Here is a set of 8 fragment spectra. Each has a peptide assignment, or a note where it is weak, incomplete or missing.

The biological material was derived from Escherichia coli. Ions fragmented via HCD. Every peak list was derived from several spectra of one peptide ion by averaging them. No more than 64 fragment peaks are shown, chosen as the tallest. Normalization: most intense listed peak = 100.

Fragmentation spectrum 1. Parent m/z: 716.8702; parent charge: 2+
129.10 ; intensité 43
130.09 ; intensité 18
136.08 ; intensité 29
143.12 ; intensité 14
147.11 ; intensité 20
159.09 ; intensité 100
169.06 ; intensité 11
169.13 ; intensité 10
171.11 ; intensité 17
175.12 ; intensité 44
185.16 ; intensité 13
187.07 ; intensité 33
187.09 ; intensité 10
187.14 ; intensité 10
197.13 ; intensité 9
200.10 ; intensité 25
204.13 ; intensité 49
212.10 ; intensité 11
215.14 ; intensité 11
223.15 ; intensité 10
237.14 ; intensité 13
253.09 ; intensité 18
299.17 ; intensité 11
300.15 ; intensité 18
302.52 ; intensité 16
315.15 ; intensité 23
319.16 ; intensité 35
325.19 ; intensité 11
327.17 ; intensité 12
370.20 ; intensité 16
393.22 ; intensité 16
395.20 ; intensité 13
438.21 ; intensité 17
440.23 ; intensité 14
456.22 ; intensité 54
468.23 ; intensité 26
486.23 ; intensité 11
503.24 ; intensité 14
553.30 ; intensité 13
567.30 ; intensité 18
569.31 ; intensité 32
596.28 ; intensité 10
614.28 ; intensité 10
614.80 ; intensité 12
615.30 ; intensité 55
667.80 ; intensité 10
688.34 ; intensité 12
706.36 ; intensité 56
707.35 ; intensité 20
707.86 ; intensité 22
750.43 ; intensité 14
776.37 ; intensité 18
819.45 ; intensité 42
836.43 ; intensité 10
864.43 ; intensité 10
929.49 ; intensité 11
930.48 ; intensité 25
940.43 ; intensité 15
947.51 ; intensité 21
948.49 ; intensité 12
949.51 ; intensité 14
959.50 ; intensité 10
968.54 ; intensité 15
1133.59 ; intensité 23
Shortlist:
1) EGLWQIHLHDGK 99%
Mods: none | Explained intensity: 66% | Bond coverage: 10 of 11
Annotated peaks:
129.10 ; intensité 43 y1-H2O
130.09 ; intensité 18 y1-NH3
136.08 ; intensité 29 ?
143.12 ; intensité 14 internal-GL-CO
147.11 ; intensité 20 y1
159.09 ; intensité 100 imm(W)
169.06 ; intensité 11 b2-H2O
169.13 ; intensité 10 ?
171.11 ; intensité 17 internal-GL
175.12 ; intensité 44 ?
185.16 ; intensité 13 ?
187.07 ; intensité 33 b2
187.09 ; intensité 10 ?
187.14 ; intensité 10 ?
197.13 ; intensité 9 ?
200.10 ; intensité 25 ?
204.13 ; intensité 49 y2
212.10 ; intensité 11 ?
215.14 ; intensité 11 ?
223.15 ; intensité 10 ?
237.14 ; intensité 13 ?
253.09 ; intensité 18 internal-HD
299.17 ; intensité 11 ?
300.15 ; intensité 18 b3
302.52 ; intensité 16 ?
315.15 ; intensité 23 internal-WQ
319.16 ; intensité 35 y3
325.19 ; intensité 11 ?
327.17 ; intensité 12 ?
370.20 ; intensité 16 ?
393.22 ; intensité 16 ?
395.20 ; intensité 13 ?
438.21 ; intensité 17 y4-H2O
440.23 ; intensité 14 ?
456.22 ; intensité 54 y4
468.23 ; intensité 26 b4-H2O
486.23 ; intensité 11 b4
503.24 ; intensité 14 internal-HLHD
553.30 ; intensité 13 ?
567.30 ; intensité 18 y9^2
569.31 ; intensité 32 y5
596.28 ; intensité 10 b5-H2O
614.28 ; intensité 10 b5
614.80 ; intensité 12 ?
615.30 ; intensité 55 b10^2
667.80 ; intensité 10 ?
688.34 ; intensité 12 y6-H2O
706.36 ; intensité 56 y6
707.35 ; intensité 20 ?
707.86 ; intensité 22 parent-H2O^2
750.43 ; intensité 14 ?
776.37 ; intensité 18 ?
819.45 ; intensité 42 y7
836.43 ; intensité 10 ?
864.43 ; intensité 10 b7
929.49 ; intensité 11 y8-H2O
930.48 ; intensité 25 y8-NH3
940.43 ; intensité 15 ?
947.51 ; intensité 21 y8
948.49 ; intensité 12 ?
949.51 ; intensité 14 ?
959.50 ; intensité 10 b8-H2O
968.54 ; intensité 15 ?
1133.59 ; intensité 23 y9

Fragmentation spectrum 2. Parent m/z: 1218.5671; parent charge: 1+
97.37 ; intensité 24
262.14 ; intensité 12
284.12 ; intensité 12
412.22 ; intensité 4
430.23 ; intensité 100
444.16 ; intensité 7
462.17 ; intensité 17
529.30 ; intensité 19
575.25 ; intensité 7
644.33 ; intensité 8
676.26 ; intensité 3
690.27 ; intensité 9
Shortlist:
1) DSMGAIDVPADK 90%
Mods: none | Explained intensity: 85% | Bond coverage: 5 of 11 | Source protein: Fumarate hydratase class II (fumC, P05042) | Residues: 9-20 | Species: Escherichia coli
Annotated peaks:
97.37 ; intensité 24 ?
262.14 ; intensité 12 y2
284.12 ; intensité 12 internal-PAD
412.22 ; intensité 4 y4-H2O
430.23 ; intensité 100 y4
444.16 ; intensité 7 ?
462.17 ; intensité 17 b5
529.30 ; intensité 19 y5
575.25 ; intensité 7 b6
644.33 ; intensité 8 y6
676.26 ; intensité 3 ?
690.27 ; intensité 9 b7

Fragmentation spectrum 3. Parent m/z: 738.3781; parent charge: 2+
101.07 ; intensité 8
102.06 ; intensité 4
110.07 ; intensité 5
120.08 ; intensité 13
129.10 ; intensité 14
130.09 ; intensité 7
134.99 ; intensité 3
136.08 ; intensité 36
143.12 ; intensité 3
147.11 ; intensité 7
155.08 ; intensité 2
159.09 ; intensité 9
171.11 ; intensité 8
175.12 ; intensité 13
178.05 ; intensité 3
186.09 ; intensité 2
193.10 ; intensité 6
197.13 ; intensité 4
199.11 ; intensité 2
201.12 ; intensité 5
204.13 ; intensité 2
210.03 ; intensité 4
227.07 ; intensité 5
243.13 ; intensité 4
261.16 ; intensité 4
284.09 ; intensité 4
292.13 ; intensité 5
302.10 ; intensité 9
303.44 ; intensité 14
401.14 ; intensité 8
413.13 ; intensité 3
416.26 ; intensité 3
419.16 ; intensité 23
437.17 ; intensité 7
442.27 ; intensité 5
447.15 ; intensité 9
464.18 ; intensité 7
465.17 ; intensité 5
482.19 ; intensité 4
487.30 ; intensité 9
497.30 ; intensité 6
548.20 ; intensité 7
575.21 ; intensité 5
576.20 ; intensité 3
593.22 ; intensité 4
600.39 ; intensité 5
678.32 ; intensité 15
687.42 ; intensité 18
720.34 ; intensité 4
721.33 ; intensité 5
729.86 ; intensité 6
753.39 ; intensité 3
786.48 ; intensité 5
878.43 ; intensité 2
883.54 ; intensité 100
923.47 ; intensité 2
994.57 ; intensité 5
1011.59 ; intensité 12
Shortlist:
1) EN(deam)GYQPVSIAQIR 99%
Mods: deamidation on N2 | Explained intensity: 62% | Bond coverage: 9 of 12 | Source protein: Poly-beta-1,6-N-acetyl-D-glucosamine N-deacetylase (pgaB, P75906) | Residues: 83-95 | Species: Escherichia coli
Annotated peaks:
101.07 ; intensité 8 imm(Q)
102.06 ; intensité 4 a1
110.07 ; intensité 5 ?
120.08 ; intensité 13 ?
129.10 ; intensité 14 ?
130.09 ; intensité 7 ?
134.99 ; intensité 3 ?
136.08 ; intensité 36 imm(Y)
143.12 ; intensité 3 ?
147.11 ; intensité 7 ?
155.08 ; intensité 2 ?
159.09 ; intensité 9 ?
171.11 ; intensité 8 ?
175.12 ; intensité 13 y1
178.05 ; intensité 3 ?
186.09 ; intensité 2 ?
193.10 ; intensité 6 ?
197.13 ; intensité 4 internal-PV
199.11 ; intensité 2 ?
201.12 ; intensité 5 internal-SI
204.13 ; intensité 2 ?
210.03 ; intensité 4 ?
227.07 ; intensité 5 b2-H2O
243.13 ; intensité 4 ?
261.16 ; intensité 4 ?
284.09 ; intensité 4 b3-H2O
292.13 ; intensité 5 internal-YQ
302.10 ; intensité 9 b3
303.44 ; intensité 14 ?
401.14 ; intensité 8 ?
413.13 ; intensité 3 ?
416.26 ; intensité 3 y3
419.16 ; intensité 23 ?
437.17 ; intensité 7 a4
442.27 ; intensité 5 y8^2
447.15 ; intensité 9 b4-H2O
464.18 ; intensité 7 internal-N(deam)GYQ
465.17 ; intensité 5 b4
482.19 ; intensité 4 ?
487.30 ; intensité 9 y4
497.30 ; intensité 6 y9-H2O^2
548.20 ; intensité 7 ?
575.21 ; intensité 5 b5-H2O
576.20 ; intensité 3 ?
593.22 ; intensité 4 b5
600.39 ; intensité 5 y5
678.32 ; intensité 15 ?
687.42 ; intensité 18 y6
720.34 ; intensité 4 ?
721.33 ; intensité 5 ?
729.86 ; intensité 6 parent-NH3^2
753.39 ; intensité 3 ?
786.48 ; intensité 5 y7
878.43 ; intensité 2 ?
883.54 ; intensité 100 y8
923.47 ; intensité 2 ?
994.57 ; intensité 5 y9-NH3
1011.59 ; intensité 12 y9

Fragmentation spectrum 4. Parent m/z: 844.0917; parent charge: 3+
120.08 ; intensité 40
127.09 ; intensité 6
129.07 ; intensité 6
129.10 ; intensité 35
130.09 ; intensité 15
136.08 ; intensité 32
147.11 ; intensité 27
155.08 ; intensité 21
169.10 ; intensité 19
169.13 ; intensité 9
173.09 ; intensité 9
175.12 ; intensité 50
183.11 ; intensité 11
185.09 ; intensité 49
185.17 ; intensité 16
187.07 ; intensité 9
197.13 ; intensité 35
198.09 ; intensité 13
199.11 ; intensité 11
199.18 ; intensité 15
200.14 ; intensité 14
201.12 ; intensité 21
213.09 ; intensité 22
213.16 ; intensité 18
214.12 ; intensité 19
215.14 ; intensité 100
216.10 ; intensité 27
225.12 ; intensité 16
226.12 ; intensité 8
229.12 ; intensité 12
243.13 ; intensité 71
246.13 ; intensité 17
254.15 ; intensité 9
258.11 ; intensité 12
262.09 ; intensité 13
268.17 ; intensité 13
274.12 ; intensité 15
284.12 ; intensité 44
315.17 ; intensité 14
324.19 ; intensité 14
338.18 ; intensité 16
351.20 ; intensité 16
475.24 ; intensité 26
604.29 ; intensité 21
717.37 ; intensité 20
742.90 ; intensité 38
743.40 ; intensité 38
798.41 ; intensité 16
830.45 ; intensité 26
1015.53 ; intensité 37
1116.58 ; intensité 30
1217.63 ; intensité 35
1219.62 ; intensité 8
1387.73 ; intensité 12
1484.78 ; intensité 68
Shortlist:
1) ELVN(deam)TC(cam)LSQPGLTTGQLLEHYR 99%
Mods: deamidation on N4 and carbamidomethylation on C6 | Explained intensity: 66% | Bond coverage: 12 of 21 | Source protein: DNA primase (dnaG, P0ABS5) | Residues: 487-508 | Species: Escherichia coli
Annotated peaks:
120.08 ; intensité 40 ?
127.09 ; intensité 6 internal-PG-CO
129.07 ; intensité 6 ?
129.10 ; intensité 35 ?
130.09 ; intensité 15 ?
136.08 ; intensité 32 imm(Y)
147.11 ; intensité 27 ?
155.08 ; intensité 21 internal-PG
169.10 ; intensité 19 ?
169.13 ; intensité 9 ?
173.09 ; intensité 9 ?
175.12 ; intensité 50 y1
183.11 ; intensité 11 internal-LS-H2O
185.09 ; intensité 49 ?
185.17 ; intensité 16 internal-LV-CO
187.07 ; intensité 9 ?
197.13 ; intensité 35 ?
198.09 ; intensité 13 internal-SQ-H2O
199.11 ; intensité 11 ?
199.18 ; intensité 15 ?
200.14 ; intensité 14 ?
201.12 ; intensité 21 internal-LS
213.09 ; intensité 22 ?
213.16 ; intensité 18 internal-LV
214.12 ; intensité 19 ?
215.14 ; intensité 100 a2
216.10 ; intensité 27 internal-SQ
225.12 ; intensité 16 b2-H2O
226.12 ; intensité 8 internal-QP
229.12 ; intensité 12 ?
243.13 ; intensité 71 b2
246.13 ; intensité 17 internal-C(cam)L-CO
254.15 ; intensité 9 ?
258.11 ; intensité 12 ?
262.09 ; intensité 13 internal-TC(cam)
268.17 ; intensité 13 internal-PGL
274.12 ; intensité 15 internal-C(cam)L
284.12 ; intensité 44 ?
315.17 ; intensité 14 ?
324.19 ; intensité 14 b3-H2O
338.18 ; intensité 16 y2
351.20 ; intensité 16 ?
475.24 ; intensité 26 y3
604.29 ; intensité 21 y4
717.37 ; intensité 20 y5
742.90 ; intensité 38 y13^2
743.40 ; intensité 38 y13^2 isotope
798.41 ; intensité 16 y14-NH3^2
830.45 ; intensité 26 y6
1015.53 ; intensité 37 y8
1116.58 ; intensité 30 y9
1217.63 ; intensité 35 y10
1219.62 ; intensité 8 ?
1387.73 ; intensité 12 y12
1484.78 ; intensité 68 y13

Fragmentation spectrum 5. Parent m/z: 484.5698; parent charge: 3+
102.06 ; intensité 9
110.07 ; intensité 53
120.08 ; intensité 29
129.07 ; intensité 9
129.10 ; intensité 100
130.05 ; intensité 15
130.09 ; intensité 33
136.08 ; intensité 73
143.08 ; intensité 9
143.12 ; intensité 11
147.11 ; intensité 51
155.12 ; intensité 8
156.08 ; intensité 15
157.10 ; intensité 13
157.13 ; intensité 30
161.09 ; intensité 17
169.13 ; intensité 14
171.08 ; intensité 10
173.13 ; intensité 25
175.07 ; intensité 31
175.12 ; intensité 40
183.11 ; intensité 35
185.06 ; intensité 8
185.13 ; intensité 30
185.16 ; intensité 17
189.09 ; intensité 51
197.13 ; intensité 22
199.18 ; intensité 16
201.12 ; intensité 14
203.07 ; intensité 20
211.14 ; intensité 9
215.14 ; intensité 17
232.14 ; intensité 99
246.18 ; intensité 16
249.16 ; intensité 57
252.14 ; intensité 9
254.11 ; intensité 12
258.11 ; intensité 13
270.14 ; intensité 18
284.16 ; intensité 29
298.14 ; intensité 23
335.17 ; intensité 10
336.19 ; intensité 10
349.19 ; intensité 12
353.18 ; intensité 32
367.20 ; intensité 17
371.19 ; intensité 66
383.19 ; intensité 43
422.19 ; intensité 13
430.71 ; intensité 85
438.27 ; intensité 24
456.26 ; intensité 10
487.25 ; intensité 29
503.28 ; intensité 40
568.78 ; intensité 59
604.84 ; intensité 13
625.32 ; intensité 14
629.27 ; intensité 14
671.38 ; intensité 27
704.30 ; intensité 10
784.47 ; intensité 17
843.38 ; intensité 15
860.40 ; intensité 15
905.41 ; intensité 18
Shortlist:
1) DSIYIPMERDGR 99%
Mods: none | Explained intensity: 33% | Bond coverage: 7 of 11 | Source protein: GTPase Der (der, P0A6P5) | Residues: 239-250 | Species: Escherichia coli
Annotated peaks:
102.06 ; intensité 9 imm(E)
110.07 ; intensité 53 ?
120.08 ; intensité 29 ?
129.07 ; intensité 9 ?
129.10 ; intensité 100 ?
130.05 ; intensité 15 ?
130.09 ; intensité 33 ?
136.08 ; intensité 73 imm(Y)
143.08 ; intensité 9 ?
143.12 ; intensité 11 ?
147.11 ; intensité 51 ?
155.12 ; intensité 8 ?
156.08 ; intensité 15 ?
157.10 ; intensité 13 ?
157.13 ; intensité 30 ?
161.09 ; intensité 17 ?
169.13 ; intensité 14 ?
171.08 ; intensité 10 ?
173.13 ; intensité 25 ?
175.07 ; intensité 31 a2
175.12 ; intensité 40 y1
183.11 ; intensité 35 ?
185.06 ; intensité 8 b2-H2O
185.13 ; intensité 30 ?
185.16 ; intensité 17 ?
189.09 ; intensité 51 ?
197.13 ; intensité 22 ?
199.18 ; intensité 16 ?
201.12 ; intensité 14 ?
203.07 ; intensité 20 b2
211.14 ; intensité 9 ?
215.14 ; intensité 17 ?
232.14 ; intensité 99 y2
246.18 ; intensité 16 ?
249.16 ; intensité 57 ?
252.14 ; intensité 9 y4^2
254.11 ; intensité 12 ?
258.11 ; intensité 13 ?
270.14 ; intensité 18 ?
284.16 ; intensité 29 ?
298.14 ; intensité 23 b3-H2O
335.17 ; intensité 10 ?
336.19 ; intensité 10 ?
349.19 ; intensité 12 ?
353.18 ; intensité 32 ?
367.20 ; intensité 17 ?
371.19 ; intensité 66 ?
383.19 ; intensité 43 ?
422.19 ; intensité 13 y7-NH3^2
430.71 ; intensité 85 y7^2
438.27 ; intensité 24 ?
456.26 ; intensité 10 ?
487.25 ; intensité 29 y8^2
503.28 ; intensité 40 ?
568.78 ; intensité 59 y9^2
604.84 ; intensité 13 ?
625.32 ; intensité 14 y10^2
629.27 ; intensité 14 internal-PMERD
671.38 ; intensité 27 ?
704.30 ; intensité 10 ?
784.47 ; intensité 17 ?
843.38 ; intensité 15 y7-NH3
860.40 ; intensité 15 y7
905.41 ; intensité 18 ?

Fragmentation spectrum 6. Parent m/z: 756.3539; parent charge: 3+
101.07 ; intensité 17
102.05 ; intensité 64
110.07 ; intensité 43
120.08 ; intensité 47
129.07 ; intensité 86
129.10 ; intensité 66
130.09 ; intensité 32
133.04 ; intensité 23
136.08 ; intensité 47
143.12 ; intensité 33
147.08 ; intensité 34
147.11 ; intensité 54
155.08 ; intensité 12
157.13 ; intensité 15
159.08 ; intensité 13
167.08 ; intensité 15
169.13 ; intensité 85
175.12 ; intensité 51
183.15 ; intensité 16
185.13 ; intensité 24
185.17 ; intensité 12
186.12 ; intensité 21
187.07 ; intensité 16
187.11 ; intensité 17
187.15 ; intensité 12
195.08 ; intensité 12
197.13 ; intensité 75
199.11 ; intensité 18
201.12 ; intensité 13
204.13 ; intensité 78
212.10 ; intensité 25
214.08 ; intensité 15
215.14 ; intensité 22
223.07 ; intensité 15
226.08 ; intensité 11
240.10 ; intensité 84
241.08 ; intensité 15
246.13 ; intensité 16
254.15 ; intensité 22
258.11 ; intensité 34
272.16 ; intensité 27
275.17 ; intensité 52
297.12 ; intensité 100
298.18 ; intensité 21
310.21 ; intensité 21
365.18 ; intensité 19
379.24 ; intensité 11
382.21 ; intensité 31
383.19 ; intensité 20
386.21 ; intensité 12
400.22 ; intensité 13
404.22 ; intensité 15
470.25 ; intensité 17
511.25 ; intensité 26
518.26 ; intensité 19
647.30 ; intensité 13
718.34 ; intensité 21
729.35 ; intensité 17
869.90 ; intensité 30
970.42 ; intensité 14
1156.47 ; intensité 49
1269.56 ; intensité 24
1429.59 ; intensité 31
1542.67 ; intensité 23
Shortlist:
1) EQGLTPVLC(cam)IGETEAENEAGK with a sodium ion in place of a proton (+21.982 Da); the site is not settled 99%
Source protein: Triosephosphate isomerase (tpiA, P0A858) | Residues: 118-138 | Species: Escherichia coli
Annotated peaks:
101.07 ; intensité 17 imm(Q)
102.05 ; intensité 64 a1
110.07 ; intensité 43 ?
120.08 ; intensité 47 ?
129.07 ; intensité 86 internal-AG
129.10 ; intensité 66 y1-H2O
130.09 ; intensité 32 y1-NH3
133.04 ; intensité 23 imm(C(cam))
136.08 ; intensité 47 ?
143.12 ; intensité 33 ?
147.08 ; intensité 34 ?
147.11 ; intensité 54 y1
155.08 ; intensité 12 ?
157.13 ; intensité 15 ?
159.08 ; intensité 13 internal-GE-CO
167.08 ; intensité 15 ?
169.13 ; intensité 85 internal-PV-CO
175.12 ; intensité 51 ?
183.15 ; intensité 16 ?
185.13 ; intensité 24 ?
185.17 ; intensité 12 ?
186.12 ; intensité 21 y2-H2O
187.07 ; intensité 16 internal-GE
187.11 ; intensité 17 y2-NH3
187.15 ; intensité 12 internal-LT-CO
195.08 ; intensité 12 internal-E(na)A-CO
197.13 ; intensité 75 internal-PV
199.11 ; intensité 18 internal-TP
201.12 ; intensité 13 ?
204.13 ; intensité 78 y2
212.10 ; intensité 25 ?
214.08 ; intensité 15 ?
215.14 ; intensité 22 internal-LT
223.07 ; intensité 15 internal-E(na)A
226.08 ; intensité 11 ?
240.10 ; intensité 84 b2-H2O
241.08 ; intensité 15 b2-NH3
246.13 ; intensité 16 ?
254.15 ; intensité 22 internal-GLT-H2O
258.11 ; intensité 34 b2
272.16 ; intensité 27 internal-GLT
275.17 ; intensité 52 y3
297.12 ; intensité 100 b3-H2O
298.18 ; intensité 21 internal-TPV
310.21 ; intensité 21 internal-PVL
365.18 ; intensité 19 ?
379.24 ; intensité 11 ?
382.21 ; intensité 31 ?
383.19 ; intensité 20 ?
386.21 ; intensité 12 y4-H2O
400.22 ; intensité 13 internal-QGLT
404.22 ; intensité 15 y4
470.25 ; intensité 17 internal-PVLC(cam)
511.25 ; intensité 26 b5-H2O
518.26 ; intensité 19 y5
647.30 ; intensité 13 y6
718.34 ; intensité 21 y7
729.35 ; intensité 17 ?
869.90 ; intensité 30 y16^2
970.42 ; intensité 14 y9
1156.47 ; intensité 49 y11
1269.56 ; intensité 24 y12
1429.59 ; intensité 31 y13
1542.67 ; intensité 23 y14

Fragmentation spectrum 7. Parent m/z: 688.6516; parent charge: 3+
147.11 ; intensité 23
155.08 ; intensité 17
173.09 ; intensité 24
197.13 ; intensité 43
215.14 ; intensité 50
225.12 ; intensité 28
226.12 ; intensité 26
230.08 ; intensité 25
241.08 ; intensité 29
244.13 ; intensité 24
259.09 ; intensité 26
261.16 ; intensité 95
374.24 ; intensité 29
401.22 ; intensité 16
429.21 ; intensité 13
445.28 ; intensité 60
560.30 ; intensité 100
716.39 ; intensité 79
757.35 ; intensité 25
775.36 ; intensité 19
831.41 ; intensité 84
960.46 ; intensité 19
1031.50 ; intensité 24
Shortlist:
1) ELGFN(deam)NVEEAEDGVDALNK 60%
2) ELGFNN(deam)VEEAEDGVDALNK 40%
Source protein: Chemotaxis protein CheY (cheY, P0AE67) | Residues: 27-45 | Species: Escherichia coli
Annotated peaks under the best match:
147.11 ; intensité 23 y1
155.08 ; intensité 17 ?
173.09 ; intensité 24 ?
197.13 ; intensité 43 ?
215.14 ; intensité 50 a2
225.12 ; intensité 28 b2-H2O
226.12 ; intensité 26 ?
230.08 ; intensité 25 internal-N(deam)N
241.08 ; intensité 29 internal-EE-H2O
244.13 ; intensité 24 y2-NH3
259.09 ; intensité 26 internal-EE
261.16 ; intensité 95 y2
374.24 ; intensité 29 y3
401.22 ; intensité 16 ?
429.21 ; intensité 13 b4-H2O
445.28 ; intensité 60 y4
560.30 ; intensité 100 y5
716.39 ; intensité 79 y7
757.35 ; intensité 25 b7-H2O
775.36 ; intensité 19 b7
831.41 ; intensité 84 y8
960.46 ; intensité 19 y9
1031.50 ; intensité 24 y10

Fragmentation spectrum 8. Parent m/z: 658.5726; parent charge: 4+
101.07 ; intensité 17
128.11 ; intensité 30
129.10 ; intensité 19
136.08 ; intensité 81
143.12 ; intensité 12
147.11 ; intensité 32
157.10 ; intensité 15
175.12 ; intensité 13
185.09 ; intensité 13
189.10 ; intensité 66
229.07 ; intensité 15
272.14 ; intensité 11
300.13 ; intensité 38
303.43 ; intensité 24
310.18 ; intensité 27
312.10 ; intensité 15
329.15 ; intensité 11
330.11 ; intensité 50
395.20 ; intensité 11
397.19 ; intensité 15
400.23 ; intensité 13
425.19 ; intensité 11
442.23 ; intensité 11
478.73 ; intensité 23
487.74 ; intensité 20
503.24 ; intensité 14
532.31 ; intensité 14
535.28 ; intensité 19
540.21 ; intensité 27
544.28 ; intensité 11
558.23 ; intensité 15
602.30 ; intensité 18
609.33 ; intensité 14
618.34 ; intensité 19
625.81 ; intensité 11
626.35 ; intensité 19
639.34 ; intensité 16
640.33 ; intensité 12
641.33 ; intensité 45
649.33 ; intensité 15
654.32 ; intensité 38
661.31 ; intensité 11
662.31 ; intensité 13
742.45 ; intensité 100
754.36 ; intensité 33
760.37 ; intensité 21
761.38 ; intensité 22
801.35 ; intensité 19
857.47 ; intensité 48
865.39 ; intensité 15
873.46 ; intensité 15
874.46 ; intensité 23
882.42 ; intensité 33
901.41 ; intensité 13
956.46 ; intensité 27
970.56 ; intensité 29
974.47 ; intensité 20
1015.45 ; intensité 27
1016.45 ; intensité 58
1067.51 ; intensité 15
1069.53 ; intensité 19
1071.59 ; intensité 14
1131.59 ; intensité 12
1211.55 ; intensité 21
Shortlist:
1) EHHVVLDGSLYGIGSGQQDSELYK 99%
Mods: none | Explained intensity: 35% | Bond coverage: 13 of 23 | Source protein: Probable outer membrane usher protein EcpC (ecpC, P77802) | Residues: 205-228 | Species: Escherichia coli
Annotated peaks:
101.07 ; intensité 17 imm(Q)
128.11 ; intensité 30 ?
129.10 ; intensité 19 y1-H2O
136.08 ; intensité 81 imm(Y)
143.12 ; intensité 12 ?
147.11 ; intensité 32 y1
157.10 ; intensité 15 ?
175.12 ; intensité 13 ?
185.09 ; intensité 13 ?
189.10 ; intensité 66 ?
229.07 ; intensité 15 ?
272.14 ; intensité 11 ?
300.13 ; intensité 38 ?
303.43 ; intensité 24 ?
310.18 ; intensité 27 y2
312.10 ; intensité 15 ?
329.15 ; intensité 11 ?
330.11 ; intensité 50 ?
395.20 ; intensité 11 ?
397.19 ; intensité 15 ?
400.23 ; intensité 13 ?
425.19 ; intensité 11 ?
442.23 ; intensité 11 ?
478.73 ; intensité 23 b9-H2O^2
487.74 ; intensité 20 b9^2
503.24 ; intensité 14 b4
532.31 ; intensité 14 ?
535.28 ; intensité 19 y4-NH3
540.21 ; intensité 27 ?
544.28 ; intensité 11 b10^2
558.23 ; intensité 15 ?
602.30 ; intensité 18 b5
609.33 ; intensité 14 ?
618.34 ; intensité 19 ?
625.81 ; intensité 11 b11^2
626.35 ; intensité 19 ?
639.34 ; intensité 16 y5
640.33 ; intensité 12 ?
641.33 ; intensité 45 ?
649.33 ; intensité 15 ?
654.32 ; intensité 38 b12^2
661.31 ; intensité 11 ?
662.31 ; intensité 13 ?
742.45 ; intensité 100 ?
754.36 ; intensité 33 y6
760.37 ; intensité 21 ?
761.38 ; intensité 22 ?
801.35 ; intensité 19 ?
857.47 ; intensité 48 ?
865.39 ; intensité 15 y7-NH3
873.46 ; intensité 15 ?
874.46 ; intensité 23 ?
882.42 ; intensité 33 y7
901.41 ; intensité 13 ?
956.46 ; intensité 27 b9-H2O
970.56 ; intensité 29 ?
974.47 ; intensité 20 b9
1015.45 ; intensité 27 ?
1016.45 ; intensité 58 ?
1067.51 ; intensité 15 y9
1069.53 ; intensité 19 b10-H2O
1071.59 ; intensité 14 ?
1131.59 ; intensité 12 ?
1211.55 ; intensité 21 y11